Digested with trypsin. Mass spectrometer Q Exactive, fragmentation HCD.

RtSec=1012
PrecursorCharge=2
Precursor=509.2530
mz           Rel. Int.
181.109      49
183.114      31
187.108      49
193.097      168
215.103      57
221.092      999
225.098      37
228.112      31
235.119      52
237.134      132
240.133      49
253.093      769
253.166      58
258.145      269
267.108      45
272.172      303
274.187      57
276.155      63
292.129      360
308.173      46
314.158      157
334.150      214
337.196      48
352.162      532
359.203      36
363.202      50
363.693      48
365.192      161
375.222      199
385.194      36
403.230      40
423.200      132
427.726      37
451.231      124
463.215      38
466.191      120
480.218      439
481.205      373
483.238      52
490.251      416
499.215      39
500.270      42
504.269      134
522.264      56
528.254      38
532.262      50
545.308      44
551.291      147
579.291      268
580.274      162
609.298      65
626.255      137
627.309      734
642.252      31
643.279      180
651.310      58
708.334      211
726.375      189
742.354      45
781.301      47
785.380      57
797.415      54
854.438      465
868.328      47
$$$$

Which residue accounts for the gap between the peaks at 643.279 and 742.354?
The observed gap, 99.075, agrees with the residue mass of valine (V), 99.068.

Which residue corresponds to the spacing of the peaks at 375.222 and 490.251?
Observed difference: 115.029. Matching residue: aspartate (D). Residue mass: 115.027.

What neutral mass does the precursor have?
Result 1016.491 Da; calc: (m/z − 1.00728) × 2.

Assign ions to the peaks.
276.16 (y2 +EK) | 375.22 (y3 +V) | 490.25 (y4 +D) | 627.31 (y5 +H) | 314.16 (y5(2+)) | 726.38 (y6 +V) | 363.69 (y6(2+)) | 797.42 (y7 +A) | 854.44 (y8 +G) | 427.73 (y8(2+)) | 221.09 (b2 +YG) | 292.13 (b3 +A) | 528.25 (b5 +VH) | 643.28 (b6 +D) | 742.35 (b7 +V) | 258.15 (y2-18) | 609.30 (y5-18) | 193.10 (a2) | 187.11 (internal-DV-28) | 215.10 (internal-DV) | 225.10 (internal-HD-28) | 237.13 (internal-VH) | 253.09 (internal-HD) | 308.17 (internal-AVH) | 352.16 (internal-VHD) | 365.19 (internal-GAVH) | 423.20 (internal-AVHD) | 451.23 (internal-VHDV) | 481.21 (internal-HDVE)

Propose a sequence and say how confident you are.
1. YGAVHDVEK (confidence 99%)